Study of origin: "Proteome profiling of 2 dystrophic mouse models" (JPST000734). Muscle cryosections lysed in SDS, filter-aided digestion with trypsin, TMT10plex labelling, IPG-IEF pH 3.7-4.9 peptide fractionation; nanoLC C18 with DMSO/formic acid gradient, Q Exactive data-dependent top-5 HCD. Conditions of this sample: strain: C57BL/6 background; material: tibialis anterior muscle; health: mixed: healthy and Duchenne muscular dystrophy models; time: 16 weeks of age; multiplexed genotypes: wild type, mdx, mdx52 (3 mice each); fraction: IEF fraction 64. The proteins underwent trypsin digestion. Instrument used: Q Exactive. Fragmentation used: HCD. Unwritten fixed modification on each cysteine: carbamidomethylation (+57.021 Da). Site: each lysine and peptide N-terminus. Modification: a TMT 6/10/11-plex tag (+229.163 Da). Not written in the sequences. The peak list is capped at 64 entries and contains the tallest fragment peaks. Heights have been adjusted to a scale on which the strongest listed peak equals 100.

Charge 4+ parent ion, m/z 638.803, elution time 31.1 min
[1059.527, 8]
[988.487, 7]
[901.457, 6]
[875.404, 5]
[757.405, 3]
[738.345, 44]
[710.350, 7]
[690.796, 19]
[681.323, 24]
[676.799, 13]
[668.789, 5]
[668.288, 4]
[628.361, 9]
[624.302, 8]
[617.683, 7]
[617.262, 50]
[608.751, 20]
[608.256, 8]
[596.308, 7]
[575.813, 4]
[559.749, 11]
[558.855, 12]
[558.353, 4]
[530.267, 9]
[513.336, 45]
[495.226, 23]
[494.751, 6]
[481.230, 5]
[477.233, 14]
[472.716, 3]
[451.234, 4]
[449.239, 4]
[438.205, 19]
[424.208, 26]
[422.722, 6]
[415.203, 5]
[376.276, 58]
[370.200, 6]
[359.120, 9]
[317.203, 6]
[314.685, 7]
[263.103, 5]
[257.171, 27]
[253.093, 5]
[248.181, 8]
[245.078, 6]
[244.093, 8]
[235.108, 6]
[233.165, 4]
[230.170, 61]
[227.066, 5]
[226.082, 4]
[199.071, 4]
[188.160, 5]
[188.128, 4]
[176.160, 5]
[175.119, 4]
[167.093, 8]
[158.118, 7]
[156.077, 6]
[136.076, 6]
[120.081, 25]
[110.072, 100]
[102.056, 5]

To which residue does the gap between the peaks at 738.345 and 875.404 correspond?
With a residue mass of 137.059, histidine (H) matches the gap of 137.059.

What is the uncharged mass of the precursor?
That works out to 2551.183 Da: (m/z − 1.00728) × 4.

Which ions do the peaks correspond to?
376.276 y1 | 513.336 y2 | 257.171 y2++ | 628.361 y3 | 314.685 y3++ | 757.405 y4 | 422.722 y5++ | 901.457 y6 | 451.234 y6++ | 988.487 y7 | 494.751 y7++ | 1059.527 y8 | 530.267 y8++ | 317.203 b1 | 477.233 b2 | 624.302 b3 | 681.323 b4 | 738.345 b5 | 875.404 b6 | 438.205 b6++ | 495.226 b7++ | 559.749 b8++ | 617.262 b9++ | 690.796 b10++ | 370.200 y4-H2O++ | 608.256 b9-H2O++ | 608.751 b9-NH3++ | 449.239 a2 | 596.308 a3 | 710.350 a5 | 226.082 internal NE-H2O | 227.066 internal ED-H2O | 235.108 internal DF-CO | 244.093 internal NE | 245.078 internal ED | 253.093 internal DH | 263.103 internal DF | 359.120 internal NED | 102.056 E immonium | 110.072 H immonium | 120.081 F immonium | 230.170 whole tag

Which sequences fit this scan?
SCFGGHNEDFIASGSEDHK [99%]

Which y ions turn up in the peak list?
y1, y2, y3, y4, y5, y6, y7 and y8.

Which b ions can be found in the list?
b1, b2, b3, b4, b5, b6, b7, b8, b9 and b10.

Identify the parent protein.
WD repeat-containing protein 26 (Wdr26, Q8C6G8), residues 556 to 574.